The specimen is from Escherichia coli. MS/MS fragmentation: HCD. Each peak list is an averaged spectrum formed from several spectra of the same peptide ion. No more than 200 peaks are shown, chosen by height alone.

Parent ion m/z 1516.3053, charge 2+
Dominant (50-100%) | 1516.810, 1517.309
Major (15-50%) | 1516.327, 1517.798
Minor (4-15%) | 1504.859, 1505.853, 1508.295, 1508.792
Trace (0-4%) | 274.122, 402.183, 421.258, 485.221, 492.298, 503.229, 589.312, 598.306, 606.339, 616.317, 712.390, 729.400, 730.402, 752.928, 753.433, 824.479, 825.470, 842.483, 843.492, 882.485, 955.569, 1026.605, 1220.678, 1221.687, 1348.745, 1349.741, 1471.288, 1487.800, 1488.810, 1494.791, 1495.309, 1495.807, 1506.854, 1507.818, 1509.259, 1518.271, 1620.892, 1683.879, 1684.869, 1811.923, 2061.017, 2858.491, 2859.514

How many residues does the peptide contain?
Its length is 25 residues.

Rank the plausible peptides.
C[Carbamidomethyl]LQTLLLLAQEEDRQPLQYLNAFVR, 99%

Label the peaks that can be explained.
y3+ 421.26, y4+ 492.30, y5+ 606.34, y7+ 882.49, y10+ 1220.68, y11+ 1348.75, y12+ 1504.86, y12++ 752.93, b2+ 274.12, b3+ 402.18, b4+ 503.23, b5+ 616.32, b6+ 729.40, b7+ 842.48, b8+ 955.57, b9+ 1026.61, b14+ 1683.88, b15+ 1811.92, y5-NH3+ 589.31, y12-NH3+ 1487.80, b4-H2O+ 485.22, b5-H2O+ 598.31, b7-H2O+ 824.48, b7-NH3+ 825.47, precursor-NH3++ 1507.82, precursor++ 1516.33, b6+ M+1 730.40, y12++ M+1 753.43, b7+ M+1 843.49, y10+ M+1 1221.69, y11+ M+1 1349.74, y12-NH3+ M+1 1488.81, y12+ M+1 1505.85, y12+ M+2 1506.85, precursor-NH3++ M+1 1508.30, precursor-NH3++ M+2 1508.79, b14+ M+1 1684.87

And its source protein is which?
Ribosomal protein S12 methylthiotransferase accessory factor YcaO (ycaO, P75838), residues 506 to 530.

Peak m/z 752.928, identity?
m/z 752.928 corresponds to y12++, i.e. the last 12 residues (RQPLQYLNAFVR), charge 2+.

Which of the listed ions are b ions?
b2, b3, b4, b5, b6, b7, b8, b9, b14 and b15.

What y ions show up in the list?
y3, y4, y5, y7, y10, y11 and y12.